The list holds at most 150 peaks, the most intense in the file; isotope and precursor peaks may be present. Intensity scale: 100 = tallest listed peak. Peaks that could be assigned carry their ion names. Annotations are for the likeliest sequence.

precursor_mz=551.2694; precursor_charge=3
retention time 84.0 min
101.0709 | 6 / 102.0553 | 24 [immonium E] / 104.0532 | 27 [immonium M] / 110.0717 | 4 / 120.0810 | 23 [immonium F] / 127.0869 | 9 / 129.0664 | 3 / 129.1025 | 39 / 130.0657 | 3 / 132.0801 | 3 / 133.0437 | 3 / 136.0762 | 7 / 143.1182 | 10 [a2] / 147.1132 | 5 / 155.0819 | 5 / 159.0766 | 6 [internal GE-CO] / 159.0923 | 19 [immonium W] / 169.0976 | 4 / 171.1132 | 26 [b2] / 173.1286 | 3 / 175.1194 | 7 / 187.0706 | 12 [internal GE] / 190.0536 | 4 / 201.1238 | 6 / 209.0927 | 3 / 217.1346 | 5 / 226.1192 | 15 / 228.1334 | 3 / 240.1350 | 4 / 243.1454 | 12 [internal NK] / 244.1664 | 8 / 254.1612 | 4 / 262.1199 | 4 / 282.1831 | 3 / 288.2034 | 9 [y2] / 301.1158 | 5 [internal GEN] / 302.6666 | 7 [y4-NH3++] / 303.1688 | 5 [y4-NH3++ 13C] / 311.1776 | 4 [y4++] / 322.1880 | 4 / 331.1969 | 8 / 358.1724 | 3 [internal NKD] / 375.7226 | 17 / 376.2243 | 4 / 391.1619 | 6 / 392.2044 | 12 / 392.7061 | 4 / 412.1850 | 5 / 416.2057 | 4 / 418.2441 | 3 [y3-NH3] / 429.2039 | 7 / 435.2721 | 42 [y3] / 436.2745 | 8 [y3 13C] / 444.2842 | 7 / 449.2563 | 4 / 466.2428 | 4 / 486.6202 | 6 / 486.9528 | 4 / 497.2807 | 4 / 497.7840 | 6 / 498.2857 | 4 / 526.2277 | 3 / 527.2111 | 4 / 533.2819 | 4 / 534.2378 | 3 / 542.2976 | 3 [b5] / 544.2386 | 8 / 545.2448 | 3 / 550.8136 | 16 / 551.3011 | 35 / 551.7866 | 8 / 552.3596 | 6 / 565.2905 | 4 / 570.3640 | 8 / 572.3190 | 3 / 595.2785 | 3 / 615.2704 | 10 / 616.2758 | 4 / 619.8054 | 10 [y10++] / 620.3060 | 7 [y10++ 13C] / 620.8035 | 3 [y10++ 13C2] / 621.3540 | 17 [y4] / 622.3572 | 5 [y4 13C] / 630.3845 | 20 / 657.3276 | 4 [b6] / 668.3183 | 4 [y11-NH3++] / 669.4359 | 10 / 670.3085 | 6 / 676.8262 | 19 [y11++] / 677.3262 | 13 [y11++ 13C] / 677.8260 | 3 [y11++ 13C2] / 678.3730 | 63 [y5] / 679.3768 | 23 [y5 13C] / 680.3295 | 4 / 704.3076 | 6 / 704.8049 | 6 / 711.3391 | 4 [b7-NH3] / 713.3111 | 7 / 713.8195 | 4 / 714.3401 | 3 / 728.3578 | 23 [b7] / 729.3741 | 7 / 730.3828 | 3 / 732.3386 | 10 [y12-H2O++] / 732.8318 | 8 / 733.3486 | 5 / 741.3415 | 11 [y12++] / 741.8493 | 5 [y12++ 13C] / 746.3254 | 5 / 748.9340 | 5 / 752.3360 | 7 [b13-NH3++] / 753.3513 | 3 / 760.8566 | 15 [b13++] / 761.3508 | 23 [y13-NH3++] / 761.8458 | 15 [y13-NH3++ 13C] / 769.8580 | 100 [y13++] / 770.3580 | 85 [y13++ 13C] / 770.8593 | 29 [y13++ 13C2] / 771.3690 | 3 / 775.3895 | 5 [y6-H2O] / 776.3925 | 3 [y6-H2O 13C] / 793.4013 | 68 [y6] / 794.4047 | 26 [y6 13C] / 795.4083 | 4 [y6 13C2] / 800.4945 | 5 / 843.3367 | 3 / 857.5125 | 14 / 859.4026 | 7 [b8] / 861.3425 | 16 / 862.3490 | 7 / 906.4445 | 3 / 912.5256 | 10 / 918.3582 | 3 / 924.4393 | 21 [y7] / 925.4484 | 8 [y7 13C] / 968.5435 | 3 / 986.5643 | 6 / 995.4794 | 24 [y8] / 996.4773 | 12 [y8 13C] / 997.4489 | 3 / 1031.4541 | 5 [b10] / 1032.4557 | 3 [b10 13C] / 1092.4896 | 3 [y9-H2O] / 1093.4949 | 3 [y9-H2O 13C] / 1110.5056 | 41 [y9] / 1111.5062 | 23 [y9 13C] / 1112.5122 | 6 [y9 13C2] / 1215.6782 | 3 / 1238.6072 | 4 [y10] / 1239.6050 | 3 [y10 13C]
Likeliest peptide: IGENKDAMDGWFRL
Posterior probability: 99%
PTMs: none | Formula: C73H110N20O22S | Calculated mass: 1650.7824 Da | Precursor error: +2.4 ppm | Explained intensity: 64% | Bond coverage: 13 of 13 | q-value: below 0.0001 | Precursor neutral mass: 1650.786 Da | Stretches of unproven order: none

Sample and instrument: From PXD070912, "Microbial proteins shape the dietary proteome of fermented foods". Sample details: material: tempeh; extract: SDS lysate, S-Trap tryptic peptides. Proteolysis: trypsin. Fragmentation: HCD; instrument: Orbitrap Exploris 480.